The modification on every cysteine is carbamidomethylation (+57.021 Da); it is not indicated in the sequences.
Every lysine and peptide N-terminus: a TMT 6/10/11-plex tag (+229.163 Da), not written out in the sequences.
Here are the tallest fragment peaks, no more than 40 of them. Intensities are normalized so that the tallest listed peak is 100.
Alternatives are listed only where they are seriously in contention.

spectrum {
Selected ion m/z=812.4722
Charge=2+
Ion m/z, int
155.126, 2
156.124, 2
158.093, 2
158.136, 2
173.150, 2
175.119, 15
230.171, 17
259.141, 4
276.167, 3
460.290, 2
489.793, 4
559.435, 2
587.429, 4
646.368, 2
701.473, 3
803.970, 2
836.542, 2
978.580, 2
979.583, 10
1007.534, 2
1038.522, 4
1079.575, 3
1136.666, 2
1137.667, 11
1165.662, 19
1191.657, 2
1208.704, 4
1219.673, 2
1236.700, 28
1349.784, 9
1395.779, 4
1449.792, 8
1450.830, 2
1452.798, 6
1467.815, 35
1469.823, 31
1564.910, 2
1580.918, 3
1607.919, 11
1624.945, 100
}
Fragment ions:
175.12 y1 +R
276.17 y2 +T
460.29 y4 +AI
646.37 y5 +W
587.43 b1 +K
701.47 b2 +N
978.58 b4 +YN
489.79 b4^2+
158.09 y1-17
259.14 y2-17
559.44 a1
836.54 a3
230.17 cleaved tag
Peptide: KNYNWAITR (fairly confident)
Modifications: only the fixed ones
Chemical formula: C69[13C]8H120N18[15N]2O18
Taxon: Homo sapiens
Measured neutral mass: 1622.930 Da

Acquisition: The sample is from Homo sapiens. Experimental condition: strain: iPSC line with NKX2-1 GFP and SFTPC tdTomato reporters; material: iPSC-derived alveolar epithelial type 2 cells; genotype: doxycycline-inducible KRAS G12D in AAVS1; extract: whole proteome; tmt mix: doxycycline vs vehicle. The protease used was trypsin. MS/MS acquired on Q Exactive HF-X. Peaks come from MaxQuant's processed lists, in which most multiply charged fragments are given as 1+.